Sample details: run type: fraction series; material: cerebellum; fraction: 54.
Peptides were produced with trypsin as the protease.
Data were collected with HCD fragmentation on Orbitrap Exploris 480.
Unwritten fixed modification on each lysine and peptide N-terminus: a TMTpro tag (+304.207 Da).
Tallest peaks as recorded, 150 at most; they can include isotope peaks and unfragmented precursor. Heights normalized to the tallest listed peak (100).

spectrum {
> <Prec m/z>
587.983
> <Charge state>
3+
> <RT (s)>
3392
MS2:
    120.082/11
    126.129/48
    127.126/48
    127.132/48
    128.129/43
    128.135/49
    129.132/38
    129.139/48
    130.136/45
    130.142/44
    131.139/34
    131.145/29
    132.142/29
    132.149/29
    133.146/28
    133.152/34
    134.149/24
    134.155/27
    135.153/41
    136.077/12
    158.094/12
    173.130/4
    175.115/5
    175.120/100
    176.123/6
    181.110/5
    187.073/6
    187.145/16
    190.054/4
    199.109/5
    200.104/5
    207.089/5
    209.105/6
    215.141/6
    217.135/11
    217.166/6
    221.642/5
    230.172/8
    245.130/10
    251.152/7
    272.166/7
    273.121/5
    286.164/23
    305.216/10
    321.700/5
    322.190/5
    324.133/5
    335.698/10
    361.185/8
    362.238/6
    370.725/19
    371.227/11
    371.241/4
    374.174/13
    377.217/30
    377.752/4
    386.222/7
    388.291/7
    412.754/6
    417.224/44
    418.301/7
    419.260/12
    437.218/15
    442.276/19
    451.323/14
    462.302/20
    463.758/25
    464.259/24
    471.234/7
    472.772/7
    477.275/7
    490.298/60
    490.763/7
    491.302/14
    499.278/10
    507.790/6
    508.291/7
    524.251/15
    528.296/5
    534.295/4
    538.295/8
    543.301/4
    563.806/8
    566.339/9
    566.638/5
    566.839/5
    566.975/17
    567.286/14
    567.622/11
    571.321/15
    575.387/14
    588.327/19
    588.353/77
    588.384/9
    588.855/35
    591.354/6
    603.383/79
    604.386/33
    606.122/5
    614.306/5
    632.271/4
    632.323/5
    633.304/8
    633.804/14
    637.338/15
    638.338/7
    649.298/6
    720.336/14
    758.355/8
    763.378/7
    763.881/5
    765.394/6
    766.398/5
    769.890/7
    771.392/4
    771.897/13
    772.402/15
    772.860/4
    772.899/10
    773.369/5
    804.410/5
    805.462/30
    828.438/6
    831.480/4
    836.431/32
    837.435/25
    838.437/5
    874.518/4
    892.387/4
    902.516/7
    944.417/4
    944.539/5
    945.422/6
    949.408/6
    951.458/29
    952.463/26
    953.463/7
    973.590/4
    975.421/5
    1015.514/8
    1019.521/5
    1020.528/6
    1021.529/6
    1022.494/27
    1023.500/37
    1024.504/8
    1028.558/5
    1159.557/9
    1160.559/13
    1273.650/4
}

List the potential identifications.
#1 GGALHADAQLYADR (confidence 99%)

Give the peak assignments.
y1 at 175.12, y3 at 361.19, y4 at 524.25, y5 at 637.34, y6 at 765.39, y7 at 836.43, y8 at 951.46, y9 at 1022.49, y10 at 1159.56, b1 at 362.24, b2 at 419.26, b3 at 490.30, b4 at 603.38, b5^2+ at 370.73, b7^2+ at 463.76, b8^2+ at 499.28, y1-NH3 at 158.09, y2-NH3 at 273.12, a3 at 462.30, a4 at 575.39, internal ALH at 322.19, internal HAD at 324.13, internal LHAD at 437.22, imm Y at 136.08, cleaved tag at 305.22, reporter ion at 126.13, reporter ion at 127.13, reporter ion at 127.13, reporter ion at 128.13, reporter ion at 128.14, reporter ion at 129.13, reporter ion at 129.14, reporter ion at 130.14, reporter ion at 130.14, reporter ion at 131.14, reporter ion at 131.15, reporter ion at 132.14, reporter ion at 132.15, reporter ion at 133.15, reporter ion at 133.15, reporter ion at 134.15, reporter ion at 134.16, reporter ion at 135.15, y1 iso1 at 176.12, b5^2+ iso1 at 371.23, b7^2+ iso1 at 464.26, b3 iso1 at 491.30, b4 iso1 at 604.39, y5 iso1 at 638.34, y6 iso1 at 766.40, y7 iso1 at 837.44, y7 iso2 at 838.44, y8 iso1 at 952.46, y8 iso2 at 953.46, y10 iso1 at 1160.56

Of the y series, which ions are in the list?
y1, y3, y4, y5, y6, y7, y8, y9 and y10.

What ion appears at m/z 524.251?
The peak at m/z 524.251 is y4: the last 4 residues (YADR), charge 1+.